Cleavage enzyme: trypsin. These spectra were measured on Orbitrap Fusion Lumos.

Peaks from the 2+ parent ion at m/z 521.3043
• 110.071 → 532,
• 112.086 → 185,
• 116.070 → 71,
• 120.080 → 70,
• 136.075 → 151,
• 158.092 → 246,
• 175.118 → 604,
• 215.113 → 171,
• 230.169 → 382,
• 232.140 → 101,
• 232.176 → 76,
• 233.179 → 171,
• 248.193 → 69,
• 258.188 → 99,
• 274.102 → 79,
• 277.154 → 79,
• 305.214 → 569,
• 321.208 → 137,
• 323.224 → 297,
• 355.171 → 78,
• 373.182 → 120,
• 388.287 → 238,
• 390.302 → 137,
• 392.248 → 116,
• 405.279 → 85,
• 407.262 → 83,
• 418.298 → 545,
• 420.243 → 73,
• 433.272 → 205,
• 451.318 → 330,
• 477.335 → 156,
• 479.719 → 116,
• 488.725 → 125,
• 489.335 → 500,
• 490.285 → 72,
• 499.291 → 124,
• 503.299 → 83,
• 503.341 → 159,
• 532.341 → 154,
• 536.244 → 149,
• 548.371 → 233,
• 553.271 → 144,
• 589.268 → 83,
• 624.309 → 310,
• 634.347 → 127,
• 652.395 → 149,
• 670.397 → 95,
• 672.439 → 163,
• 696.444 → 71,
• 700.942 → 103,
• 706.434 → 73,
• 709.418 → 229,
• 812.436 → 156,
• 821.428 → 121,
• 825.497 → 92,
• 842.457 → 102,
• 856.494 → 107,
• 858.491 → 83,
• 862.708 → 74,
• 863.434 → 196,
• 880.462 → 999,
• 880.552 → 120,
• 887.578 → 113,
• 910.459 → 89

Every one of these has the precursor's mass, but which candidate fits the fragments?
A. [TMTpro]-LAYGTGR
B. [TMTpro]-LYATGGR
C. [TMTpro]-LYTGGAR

Choice A, [TMTpro]-LAYGTGR. Match counts for b and y ions: 8 for A, 5 for B and 3 for C.

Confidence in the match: 0.98
Peaks accounted for: 112.086 Imm-R-NH3 | 136.075 Imm-Y | 158.092 y1-NH3 | 175.118 y1 | 215.113 y2-NH3 | 232.140 y2 | 305.214 tag ion | 373.182 y4-NH3 | 390.302 a1 | 418.298 b1 | 489.335 b2 | 536.244 y5-NH3 | 553.271 y5 | 624.309 y6 | 652.395 b3 | 709.418 b4